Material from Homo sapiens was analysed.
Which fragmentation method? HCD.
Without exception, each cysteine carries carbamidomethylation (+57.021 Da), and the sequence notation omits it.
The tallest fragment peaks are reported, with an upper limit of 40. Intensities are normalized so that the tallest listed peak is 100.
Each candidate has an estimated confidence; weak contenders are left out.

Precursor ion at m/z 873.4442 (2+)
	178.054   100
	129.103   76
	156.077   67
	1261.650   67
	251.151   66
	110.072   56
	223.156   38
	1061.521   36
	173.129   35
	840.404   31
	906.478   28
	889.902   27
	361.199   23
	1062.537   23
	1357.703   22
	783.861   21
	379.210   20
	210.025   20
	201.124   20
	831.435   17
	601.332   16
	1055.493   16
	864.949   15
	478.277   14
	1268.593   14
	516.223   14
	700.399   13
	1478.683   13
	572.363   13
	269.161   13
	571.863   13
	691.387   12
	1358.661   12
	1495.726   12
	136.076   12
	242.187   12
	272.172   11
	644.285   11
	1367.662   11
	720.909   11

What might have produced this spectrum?
HLQVNVTNPVQCSLH
How sure: high
Alternatives: -

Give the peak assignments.
imm H	110.072
y1	156.077
int(VT-28)	173.129
int(VT)	201.124
a2	223.156
b2	251.151
y2	269.161
b3-18	361.199
b3	379.210
b4	478.277
y4	516.223
y5	644.285
b6	691.387
y7	840.404
b8	906.478
y9	1055.493
y11	1268.593
y12	1367.662
y13-17	1478.683
y13	1495.726